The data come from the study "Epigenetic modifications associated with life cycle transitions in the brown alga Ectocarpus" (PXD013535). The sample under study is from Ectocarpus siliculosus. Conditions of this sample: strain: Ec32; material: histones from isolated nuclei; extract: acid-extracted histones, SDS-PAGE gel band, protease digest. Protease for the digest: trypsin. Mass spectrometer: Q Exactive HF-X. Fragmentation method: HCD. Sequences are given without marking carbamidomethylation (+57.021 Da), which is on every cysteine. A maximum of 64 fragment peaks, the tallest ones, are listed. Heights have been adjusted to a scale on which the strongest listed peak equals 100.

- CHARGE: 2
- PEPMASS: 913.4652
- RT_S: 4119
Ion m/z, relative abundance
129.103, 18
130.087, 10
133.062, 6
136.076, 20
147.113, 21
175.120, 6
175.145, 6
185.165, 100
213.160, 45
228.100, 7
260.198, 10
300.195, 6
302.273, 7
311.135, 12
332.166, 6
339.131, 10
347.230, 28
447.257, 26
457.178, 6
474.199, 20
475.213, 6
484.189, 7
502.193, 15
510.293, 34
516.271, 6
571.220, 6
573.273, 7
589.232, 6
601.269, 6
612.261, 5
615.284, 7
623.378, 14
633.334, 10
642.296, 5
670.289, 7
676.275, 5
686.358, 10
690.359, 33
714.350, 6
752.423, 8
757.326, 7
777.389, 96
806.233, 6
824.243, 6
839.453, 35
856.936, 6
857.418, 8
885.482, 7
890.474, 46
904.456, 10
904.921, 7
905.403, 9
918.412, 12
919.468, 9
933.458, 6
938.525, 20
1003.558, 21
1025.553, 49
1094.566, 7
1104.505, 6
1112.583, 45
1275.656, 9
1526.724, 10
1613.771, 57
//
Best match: IVSN[Ammonia-loss]GPYSSVSEIYSIK (prob. 0.70)
Precursor neutral mass: 1824.916 Da
Fragment ions: y1 = 147.113, y2 = 260.198, y3 = 347.230, y4 = 510.293, y5 = 623.378, y6 = 752.423, y7 = 839.453, y8 = 938.525, y9 = 1025.553, y10 = 1112.583, y11 = 1275.656, y15 = 1613.771, b2 = 213.160, b3 = 300.195, b7 = 714.350, y1-H2O = 129.103, y1-NH3 = 130.087, y10-H2O = 1094.566, a2 = 185.165, a7 = 686.358, p-H2O²⁺ = 904.456, int(SN[Ammonia-loss]GP) = 339.131, imm. Y = 136.076